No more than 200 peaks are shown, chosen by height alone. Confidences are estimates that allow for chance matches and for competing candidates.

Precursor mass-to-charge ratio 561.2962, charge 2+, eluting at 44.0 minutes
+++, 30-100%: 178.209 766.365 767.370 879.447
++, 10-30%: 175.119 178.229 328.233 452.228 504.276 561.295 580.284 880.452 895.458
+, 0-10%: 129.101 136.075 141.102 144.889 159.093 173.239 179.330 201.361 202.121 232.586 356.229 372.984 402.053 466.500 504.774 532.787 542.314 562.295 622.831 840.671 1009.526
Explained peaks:
* 175.119 = y(1)
* 452.228 = y(3)
* 580.284 = y(4)
* 766.365 = y(5)
* 879.447 = y(6)
* 356.229 = b(2)
* 542.314 = b(3)
* 328.233 = a(2)
* 561.295 = precursor++
* 136.075 = imm. Y
* 159.093 = imm. W
* 767.370 = y(5) 13C
* 880.452 = y(6) 13C
Candidate: K[+114.0429]LWQNYR
Reliability: almost certain
Formula: C51H76N16O13
Monoisotopic mass: 1120.5778 Da
Matched intensity: 57%
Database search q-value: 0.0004
Protein match: E3 ubiquitin-protein ligase TRIM65 (TRIM65, Q6PJ69)
Location: 325-331
Protein's organism: Homo sapiens
Precursor neutral mass: 1120.578 Da
Order not shown by the fragments: N5-Y6

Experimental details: Organism of origin: Homo sapiens. Sample details: strain: HEK293T; material: cells; genotype: mysterin RZ finger mutant (H4509A) overexpression; extract: K-ε-GG ubiquitin remnant peptide enrichment. Cleavage enzyme: trypsin. Fragmentation: HCD; instrument: Orbitrap Fusion Lumos.